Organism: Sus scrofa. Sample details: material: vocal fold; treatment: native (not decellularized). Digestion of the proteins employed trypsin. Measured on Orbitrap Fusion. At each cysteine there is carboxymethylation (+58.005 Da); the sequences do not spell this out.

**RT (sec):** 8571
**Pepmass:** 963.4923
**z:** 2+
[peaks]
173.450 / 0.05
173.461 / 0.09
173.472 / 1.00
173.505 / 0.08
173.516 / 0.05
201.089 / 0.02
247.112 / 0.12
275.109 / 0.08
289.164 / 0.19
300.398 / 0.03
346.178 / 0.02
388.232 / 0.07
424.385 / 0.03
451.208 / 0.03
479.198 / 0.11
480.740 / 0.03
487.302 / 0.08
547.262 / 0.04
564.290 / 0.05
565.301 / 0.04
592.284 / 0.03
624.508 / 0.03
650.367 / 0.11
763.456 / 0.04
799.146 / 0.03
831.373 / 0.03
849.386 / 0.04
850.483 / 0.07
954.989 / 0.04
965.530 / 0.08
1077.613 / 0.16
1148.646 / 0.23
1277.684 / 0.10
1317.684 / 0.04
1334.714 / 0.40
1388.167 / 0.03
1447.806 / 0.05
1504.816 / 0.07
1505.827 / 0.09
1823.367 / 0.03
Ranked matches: {"CLFGLGEALNSIYVVGGR": 0.99}
Modifications: only the fixed ones
Molecular formula: C86H136N22O26S
Theoretical neutral mass: 1924.9717 Da
Precursor mass error: -0.8 ppm
Intensity explained: 57%
Bond coverage: 13 of 17
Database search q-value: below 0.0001
Precursor neutral mass: 1924.970 Da
Peaks accounted for:
y3: 289.16
y4: 388.23
y5: 487.30
y6: 650.37
y7: 763.46
y8: 850.48
y10: 1077.61
y11: 1148.65
y12: 1277.68
y13: 1334.71
y14: 1447.81
y15: 1504.82
b2: 275.11
b4: 479.20
b5: 592.28
b8: 849.39
y13-NH3: 1317.68
b8-H2O: 831.37
a2: 247.11
a5: 564.29
precursor-NH3^2: 954.99
int(EA): 201.09
y15 13C: 1505.83